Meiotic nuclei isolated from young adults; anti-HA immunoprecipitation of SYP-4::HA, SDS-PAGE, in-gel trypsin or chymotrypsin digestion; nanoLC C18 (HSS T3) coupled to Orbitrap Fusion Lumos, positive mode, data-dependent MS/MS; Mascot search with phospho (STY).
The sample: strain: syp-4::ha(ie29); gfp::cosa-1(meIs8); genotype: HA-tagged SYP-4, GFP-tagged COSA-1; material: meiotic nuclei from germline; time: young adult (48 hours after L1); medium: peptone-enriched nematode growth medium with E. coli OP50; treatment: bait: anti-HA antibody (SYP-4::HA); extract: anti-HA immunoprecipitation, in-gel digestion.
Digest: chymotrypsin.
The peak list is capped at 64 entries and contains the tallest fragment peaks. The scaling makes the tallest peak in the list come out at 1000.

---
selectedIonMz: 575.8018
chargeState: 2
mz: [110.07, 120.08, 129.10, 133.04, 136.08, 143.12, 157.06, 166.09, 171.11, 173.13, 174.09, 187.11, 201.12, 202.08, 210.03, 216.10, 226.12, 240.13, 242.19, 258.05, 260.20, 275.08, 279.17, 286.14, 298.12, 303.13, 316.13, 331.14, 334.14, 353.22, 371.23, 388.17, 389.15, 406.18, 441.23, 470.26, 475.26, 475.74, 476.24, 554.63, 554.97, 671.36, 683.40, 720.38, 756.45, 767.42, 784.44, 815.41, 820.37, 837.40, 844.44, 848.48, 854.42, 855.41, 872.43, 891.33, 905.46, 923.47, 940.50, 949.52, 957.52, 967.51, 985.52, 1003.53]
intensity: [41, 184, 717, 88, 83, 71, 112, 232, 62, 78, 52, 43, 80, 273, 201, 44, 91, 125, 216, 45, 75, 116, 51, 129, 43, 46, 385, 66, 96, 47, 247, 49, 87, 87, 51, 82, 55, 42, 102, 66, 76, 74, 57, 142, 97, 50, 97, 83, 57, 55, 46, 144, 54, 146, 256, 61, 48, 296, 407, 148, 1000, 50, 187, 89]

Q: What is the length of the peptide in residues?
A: Residues: 10.

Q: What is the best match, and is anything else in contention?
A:
- SNTKRNNGLF: confident

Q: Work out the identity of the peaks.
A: 120.08 imm F, 166.09 y1, 174.09 a2, 202.08 b2, 279.17 y2, 303.13 b3, 475.26 y8^2+, 720.38 y6, 815.41 b7, 844.44 a8, 848.48 y7, 854.42 b8-H2O, 855.41 b8-NH3, 872.43 b8, 949.52 y8, 957.52 a9, 967.51 b9-H2O, 985.52 b9

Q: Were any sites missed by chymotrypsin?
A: The peptide has 1, after L9.

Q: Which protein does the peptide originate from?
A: ATPase family AAA domain-containing protein 3 (atad-3, Q20748), residues 333 to 342.